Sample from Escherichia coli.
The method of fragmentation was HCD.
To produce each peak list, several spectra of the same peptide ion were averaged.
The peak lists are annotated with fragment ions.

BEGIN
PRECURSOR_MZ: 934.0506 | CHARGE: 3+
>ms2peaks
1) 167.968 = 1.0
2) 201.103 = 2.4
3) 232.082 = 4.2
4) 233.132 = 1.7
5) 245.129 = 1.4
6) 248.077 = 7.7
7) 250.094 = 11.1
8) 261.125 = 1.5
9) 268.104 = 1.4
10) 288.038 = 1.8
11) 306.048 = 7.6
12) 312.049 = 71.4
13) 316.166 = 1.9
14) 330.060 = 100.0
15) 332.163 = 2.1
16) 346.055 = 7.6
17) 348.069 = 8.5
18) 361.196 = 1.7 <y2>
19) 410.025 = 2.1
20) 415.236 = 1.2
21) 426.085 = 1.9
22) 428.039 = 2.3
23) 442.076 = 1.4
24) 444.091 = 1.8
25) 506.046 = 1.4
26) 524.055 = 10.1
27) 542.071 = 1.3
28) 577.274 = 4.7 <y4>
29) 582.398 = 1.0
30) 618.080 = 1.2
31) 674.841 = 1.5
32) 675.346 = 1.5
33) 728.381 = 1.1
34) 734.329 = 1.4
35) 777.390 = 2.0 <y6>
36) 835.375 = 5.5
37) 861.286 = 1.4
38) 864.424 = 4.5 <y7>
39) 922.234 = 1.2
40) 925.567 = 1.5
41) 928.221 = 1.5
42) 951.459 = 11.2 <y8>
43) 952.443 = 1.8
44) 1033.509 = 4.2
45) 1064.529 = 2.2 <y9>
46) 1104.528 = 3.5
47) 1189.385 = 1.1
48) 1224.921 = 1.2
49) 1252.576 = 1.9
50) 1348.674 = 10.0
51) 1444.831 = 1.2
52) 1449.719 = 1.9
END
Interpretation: LADN[Deamidated]DSDGSPMDSDGEELSSSISEWR
Chance of being right: 0.60
Could also be: none in contention